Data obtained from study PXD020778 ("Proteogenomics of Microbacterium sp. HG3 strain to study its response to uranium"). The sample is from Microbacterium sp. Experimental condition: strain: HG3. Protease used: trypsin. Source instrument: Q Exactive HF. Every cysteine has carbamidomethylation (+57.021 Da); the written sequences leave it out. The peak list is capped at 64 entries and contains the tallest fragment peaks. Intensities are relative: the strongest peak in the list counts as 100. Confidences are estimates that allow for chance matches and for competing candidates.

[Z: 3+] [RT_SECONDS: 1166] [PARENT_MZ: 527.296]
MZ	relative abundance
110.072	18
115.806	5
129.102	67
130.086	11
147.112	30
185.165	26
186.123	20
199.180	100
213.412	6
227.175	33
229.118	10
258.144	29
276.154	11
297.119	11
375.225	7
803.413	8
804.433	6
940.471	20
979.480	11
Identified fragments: y1 +K at 147.112 | y2 +E at 276.154 | y3 +V at 375.225 | y7 at 803.413 | y8 +H at 940.471 | b2 +IL at 227.175 | y1-H2O at 129.102 | y1-NH3 at 130.086 | y2-H2O at 258.144 | a2 at 199.180 | int(GK) at 186.123 | int(VE) at 229.118 | imm H at 110.072
First choice: ILVEGKHDAELVEK (90%)
Theoretical neutral mass: 1578.8617 Da; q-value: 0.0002